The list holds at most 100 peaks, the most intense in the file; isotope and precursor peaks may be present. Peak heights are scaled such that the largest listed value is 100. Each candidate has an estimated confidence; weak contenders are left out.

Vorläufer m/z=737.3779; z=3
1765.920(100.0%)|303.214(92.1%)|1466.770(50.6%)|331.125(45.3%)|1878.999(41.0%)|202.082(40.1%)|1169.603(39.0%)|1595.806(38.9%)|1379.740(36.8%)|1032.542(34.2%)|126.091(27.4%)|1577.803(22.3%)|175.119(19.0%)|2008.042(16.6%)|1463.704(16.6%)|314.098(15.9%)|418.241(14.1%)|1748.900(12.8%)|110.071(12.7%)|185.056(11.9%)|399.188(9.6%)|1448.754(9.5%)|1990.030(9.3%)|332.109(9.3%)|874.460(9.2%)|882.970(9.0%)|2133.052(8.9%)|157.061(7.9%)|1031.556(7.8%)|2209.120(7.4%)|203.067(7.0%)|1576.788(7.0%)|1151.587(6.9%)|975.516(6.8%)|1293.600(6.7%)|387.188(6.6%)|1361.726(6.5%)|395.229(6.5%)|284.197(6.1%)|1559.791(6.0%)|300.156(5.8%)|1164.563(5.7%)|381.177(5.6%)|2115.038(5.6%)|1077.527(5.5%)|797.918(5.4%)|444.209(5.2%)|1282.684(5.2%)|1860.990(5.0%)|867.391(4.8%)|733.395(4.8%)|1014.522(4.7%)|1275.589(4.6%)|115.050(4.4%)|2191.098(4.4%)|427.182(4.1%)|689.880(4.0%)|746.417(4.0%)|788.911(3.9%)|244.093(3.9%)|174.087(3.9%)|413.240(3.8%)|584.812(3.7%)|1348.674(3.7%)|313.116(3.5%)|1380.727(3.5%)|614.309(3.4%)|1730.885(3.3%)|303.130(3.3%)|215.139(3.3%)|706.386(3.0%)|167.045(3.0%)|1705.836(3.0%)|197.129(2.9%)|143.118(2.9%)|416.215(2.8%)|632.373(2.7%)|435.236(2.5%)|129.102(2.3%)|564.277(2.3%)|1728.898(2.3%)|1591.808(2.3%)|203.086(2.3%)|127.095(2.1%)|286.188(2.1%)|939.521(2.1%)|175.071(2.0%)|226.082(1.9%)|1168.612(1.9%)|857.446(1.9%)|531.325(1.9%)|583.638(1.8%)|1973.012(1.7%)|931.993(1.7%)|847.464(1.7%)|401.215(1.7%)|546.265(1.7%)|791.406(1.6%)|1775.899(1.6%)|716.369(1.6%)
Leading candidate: unknown
Measured neutral mass: 2209.112 Da

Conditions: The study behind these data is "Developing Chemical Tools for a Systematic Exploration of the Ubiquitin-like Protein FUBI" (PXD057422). Taxonomy: Homo sapiens. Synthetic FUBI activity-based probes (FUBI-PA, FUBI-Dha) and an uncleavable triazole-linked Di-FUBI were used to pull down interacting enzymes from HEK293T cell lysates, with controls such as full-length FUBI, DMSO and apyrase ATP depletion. Sample details: strain: HEK293T; material: cell lysate pulldown; extract: neutravidin affinity pulldown. Enzyme: trypsin. For these measurements the instrument was Orbitrap Exploris 480. Peaks come from MaxQuant's processed lists, in which most multiply charged fragments are given as 1+.